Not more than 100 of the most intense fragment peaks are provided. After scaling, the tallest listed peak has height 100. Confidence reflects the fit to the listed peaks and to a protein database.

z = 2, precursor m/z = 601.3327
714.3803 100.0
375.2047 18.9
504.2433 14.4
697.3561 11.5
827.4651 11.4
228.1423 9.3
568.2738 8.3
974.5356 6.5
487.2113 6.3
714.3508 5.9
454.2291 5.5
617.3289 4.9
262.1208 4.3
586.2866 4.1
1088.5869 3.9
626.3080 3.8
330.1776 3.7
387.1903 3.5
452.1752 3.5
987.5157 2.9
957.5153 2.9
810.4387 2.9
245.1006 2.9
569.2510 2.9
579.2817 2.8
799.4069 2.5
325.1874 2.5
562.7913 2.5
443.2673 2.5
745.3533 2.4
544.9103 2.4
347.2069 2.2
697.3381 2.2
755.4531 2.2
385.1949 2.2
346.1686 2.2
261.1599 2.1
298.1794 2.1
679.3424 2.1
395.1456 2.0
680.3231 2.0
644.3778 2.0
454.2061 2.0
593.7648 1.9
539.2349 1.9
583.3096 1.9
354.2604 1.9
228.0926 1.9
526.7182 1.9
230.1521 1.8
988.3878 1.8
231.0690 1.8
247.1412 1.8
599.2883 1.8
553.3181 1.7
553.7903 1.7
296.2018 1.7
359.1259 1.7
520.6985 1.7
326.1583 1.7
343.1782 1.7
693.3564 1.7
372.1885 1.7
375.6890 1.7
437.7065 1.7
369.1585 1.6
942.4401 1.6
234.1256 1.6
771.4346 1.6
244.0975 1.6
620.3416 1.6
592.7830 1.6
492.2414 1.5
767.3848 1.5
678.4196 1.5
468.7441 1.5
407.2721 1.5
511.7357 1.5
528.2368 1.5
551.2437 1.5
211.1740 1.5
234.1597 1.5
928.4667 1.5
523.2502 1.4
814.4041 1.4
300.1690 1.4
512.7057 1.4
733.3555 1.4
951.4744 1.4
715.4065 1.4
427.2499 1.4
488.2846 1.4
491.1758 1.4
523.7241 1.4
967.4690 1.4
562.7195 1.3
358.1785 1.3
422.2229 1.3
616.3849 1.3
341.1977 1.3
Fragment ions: int NF-CO at 234.1256, y2 at 261.1599, int NF at 262.1208, int PLN at 325.1874, a3 at 347.2069, b3-NH3 at 358.1785, y3-H2O at 372.1885, b3 at 375.2047, int PLNE at 454.2291, y4-NH3 at 487.2113, b4 at 488.2846, y4 at 504.2433, int PLNEN at 568.2738, y5 at 617.3289, y6-NH3 at 697.3561, y6 at 714.3803, y7-NH3 at 810.4387, y7 at 827.4651, y8-NH3 at 957.5153, y8 at 974.5356, y9 at 1088.5869
Proposed peptide: INFIPLNENK [0.99]
Chemical formula: C55H88N14O16; Calculated monoisotopic mass: 1200.6503 Da; Mass error: +0.5 ppm; From protein: Phenylalanine--tRNA ligase beta subunit (PBANKA_0942900, A0A509AMA9); Position in protein: 175-184; Species: Plasmodium berghei; Observed mass: 1200.651 Da

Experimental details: Peptides were generated by digestion with trypsin. The spectra were recorded on timsTOF Pro.